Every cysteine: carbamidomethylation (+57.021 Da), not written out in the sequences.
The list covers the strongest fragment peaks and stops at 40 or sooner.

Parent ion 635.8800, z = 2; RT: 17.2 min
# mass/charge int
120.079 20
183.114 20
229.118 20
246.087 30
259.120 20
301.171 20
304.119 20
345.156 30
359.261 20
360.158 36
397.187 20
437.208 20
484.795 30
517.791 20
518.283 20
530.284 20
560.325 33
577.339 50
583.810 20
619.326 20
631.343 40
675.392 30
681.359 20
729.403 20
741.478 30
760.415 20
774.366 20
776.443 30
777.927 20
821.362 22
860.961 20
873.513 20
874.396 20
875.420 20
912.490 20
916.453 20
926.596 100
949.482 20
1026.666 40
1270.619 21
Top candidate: NMVGKVPSVLVK (prob. 90%)
Molecular formula: C57H103N15O15S
Error: -1.9 ppm
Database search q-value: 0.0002
Observed mass: 1269.745 Da
Order taken from the database: N1-M2, G4-K5, V6-V9, L10-K12
Labelled peaks: 246.087 -> b2, 345.156 -> b3, 359.261 -> y3, 741.478 -> y7, 912.490 -> b9, 926.596 -> y9

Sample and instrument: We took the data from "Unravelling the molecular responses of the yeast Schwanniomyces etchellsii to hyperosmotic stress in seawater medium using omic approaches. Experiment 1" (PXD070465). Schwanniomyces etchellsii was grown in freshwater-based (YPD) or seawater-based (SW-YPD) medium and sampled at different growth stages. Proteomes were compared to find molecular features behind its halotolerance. Sample conditions: organism: Schwanniomyces etchellsii; strain: CECT 11406; material: yeast cells. Digestion protease: trypsin. Which instrument? TripleTOF 6600+.